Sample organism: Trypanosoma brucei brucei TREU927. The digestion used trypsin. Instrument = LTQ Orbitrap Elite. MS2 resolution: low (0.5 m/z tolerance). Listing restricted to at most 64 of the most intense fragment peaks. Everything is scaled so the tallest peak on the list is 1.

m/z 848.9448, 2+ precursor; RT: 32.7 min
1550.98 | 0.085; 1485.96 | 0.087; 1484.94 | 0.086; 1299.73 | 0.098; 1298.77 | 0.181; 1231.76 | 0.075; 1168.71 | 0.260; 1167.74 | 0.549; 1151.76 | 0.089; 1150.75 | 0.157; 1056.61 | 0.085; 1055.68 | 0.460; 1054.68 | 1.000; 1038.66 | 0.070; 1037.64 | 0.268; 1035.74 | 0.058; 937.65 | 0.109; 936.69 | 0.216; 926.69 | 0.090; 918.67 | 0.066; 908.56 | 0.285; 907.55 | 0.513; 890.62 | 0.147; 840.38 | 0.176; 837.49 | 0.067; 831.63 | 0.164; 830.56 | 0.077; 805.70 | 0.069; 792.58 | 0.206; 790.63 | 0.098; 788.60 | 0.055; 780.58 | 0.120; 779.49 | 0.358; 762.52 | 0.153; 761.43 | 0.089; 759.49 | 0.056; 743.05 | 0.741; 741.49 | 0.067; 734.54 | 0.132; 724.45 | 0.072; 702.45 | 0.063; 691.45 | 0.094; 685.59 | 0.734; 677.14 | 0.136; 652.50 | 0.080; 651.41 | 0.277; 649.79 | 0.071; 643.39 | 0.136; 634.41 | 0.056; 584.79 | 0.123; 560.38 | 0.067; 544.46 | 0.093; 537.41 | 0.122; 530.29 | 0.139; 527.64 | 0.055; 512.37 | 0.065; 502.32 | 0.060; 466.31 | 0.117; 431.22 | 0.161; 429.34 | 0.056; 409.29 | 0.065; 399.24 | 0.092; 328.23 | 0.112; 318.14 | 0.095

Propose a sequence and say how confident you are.
IVDAMLFQQNAYRK
Posterior probability: 99%

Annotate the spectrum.
466.31 (y3); 537.41 (y4); 651.41 (y5); 779.49 (y6); 907.55 (y7); 1054.68 (y8); 1167.74 (y9); 1298.77 (y10); 649.79 (y10++); 685.59 (y11++); 1484.94 (y12); 743.05 (y12++); 792.58 (y13++); 328.23 (b3); 399.24 (b4); 530.29 (b5); 643.39 (b6); 918.67 (b8); 1231.76 (b11); 1550.98 (b13); 634.41 (y5-NH3); 761.43 (y6-H2O); 1037.64 (y8-NH3); 1150.75 (y9-NH3); 512.37 (b5-H2O); 502.32 (a5); 762.52 (a7 or y6-NH3); 652.50 (y5 isotope); 780.58 (y6 isotope); 908.56 (y7 isotope); 1038.66 (y8-NH3 isotope); 1055.68 (y8 isotope); 1151.76 (y9-NH3 isotope); 1168.71 (y9 isotope); 1299.73 (y10 isotope); 1485.96 (y12 isotope)

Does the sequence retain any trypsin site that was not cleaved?
1: after R13.

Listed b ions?
b3, b4, b5, b6, b8, b11 and b13.

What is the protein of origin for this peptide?
Uncharacterized protein (30M24.380, Q586P5), residues 407 to 420.